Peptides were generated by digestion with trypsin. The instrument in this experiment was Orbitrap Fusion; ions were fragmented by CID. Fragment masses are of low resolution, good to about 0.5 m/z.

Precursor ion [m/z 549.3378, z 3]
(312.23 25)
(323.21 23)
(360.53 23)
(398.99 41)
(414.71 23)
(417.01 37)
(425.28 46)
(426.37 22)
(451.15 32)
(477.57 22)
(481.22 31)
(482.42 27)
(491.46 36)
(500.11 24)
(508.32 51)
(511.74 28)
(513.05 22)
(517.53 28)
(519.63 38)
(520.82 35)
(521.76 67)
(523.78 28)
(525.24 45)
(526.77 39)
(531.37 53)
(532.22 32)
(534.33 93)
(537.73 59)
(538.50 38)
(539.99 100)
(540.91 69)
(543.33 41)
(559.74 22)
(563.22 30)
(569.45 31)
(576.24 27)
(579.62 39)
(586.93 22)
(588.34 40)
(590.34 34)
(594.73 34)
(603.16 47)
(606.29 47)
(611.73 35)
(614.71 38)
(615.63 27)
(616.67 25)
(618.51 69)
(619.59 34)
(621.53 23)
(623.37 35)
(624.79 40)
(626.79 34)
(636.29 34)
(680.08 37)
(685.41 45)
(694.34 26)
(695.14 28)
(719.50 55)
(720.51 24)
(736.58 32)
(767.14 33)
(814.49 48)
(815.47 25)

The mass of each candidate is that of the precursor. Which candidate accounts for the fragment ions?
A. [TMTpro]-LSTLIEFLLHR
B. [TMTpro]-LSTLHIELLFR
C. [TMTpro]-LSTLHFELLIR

The answer is [TMTpro]-LSTLIEFLLHR, option A. b and y ions matched in the spectrum: 10 for A, 5 for B and 7 for C.

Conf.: near certain, 99%
Ions assigned: y2 = 312.23, b5++ = 417.01, y3 = 425.28, y5 = 685.41, b4 = 719.50, b4 13C = 720.51, b10++ = 736.58, y6 = 814.49, y6 13C = 815.47